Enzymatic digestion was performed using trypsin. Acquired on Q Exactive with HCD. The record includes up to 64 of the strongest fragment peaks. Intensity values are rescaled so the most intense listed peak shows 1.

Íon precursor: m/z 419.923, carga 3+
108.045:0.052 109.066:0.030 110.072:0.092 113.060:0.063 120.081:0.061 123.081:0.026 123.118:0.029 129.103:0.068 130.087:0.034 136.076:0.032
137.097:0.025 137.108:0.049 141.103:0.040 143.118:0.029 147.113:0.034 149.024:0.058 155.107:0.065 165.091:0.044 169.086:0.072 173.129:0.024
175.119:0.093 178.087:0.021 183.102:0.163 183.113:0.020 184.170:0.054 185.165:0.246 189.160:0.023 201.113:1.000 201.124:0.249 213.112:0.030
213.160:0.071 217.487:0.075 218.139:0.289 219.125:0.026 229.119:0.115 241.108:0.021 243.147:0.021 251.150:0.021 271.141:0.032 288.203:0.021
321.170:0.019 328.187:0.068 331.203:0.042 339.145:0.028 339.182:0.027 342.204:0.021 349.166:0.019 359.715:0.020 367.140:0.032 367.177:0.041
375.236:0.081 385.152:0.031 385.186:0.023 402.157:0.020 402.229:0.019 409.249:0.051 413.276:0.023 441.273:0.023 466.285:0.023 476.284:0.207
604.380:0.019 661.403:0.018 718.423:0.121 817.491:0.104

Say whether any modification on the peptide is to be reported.
Yes, it carries a diglycine remnant of ubiquitin on K6.

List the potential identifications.
VLDIVK[GG]TSIR [99%]

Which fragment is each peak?
175.119: y1
185.165: a2
213.160: b2
288.203: y2
328.187: b3
342.204: int(LDI)
359.715: y5^2
375.236: y3
409.249: y6^2
413.276: a4
441.273: b4
476.284: y4
718.423: y5
817.491: y6

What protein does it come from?
Tubulin polyglutamylase TTLL7 (TTLL7, Q6ZT98), residues 737 to 746.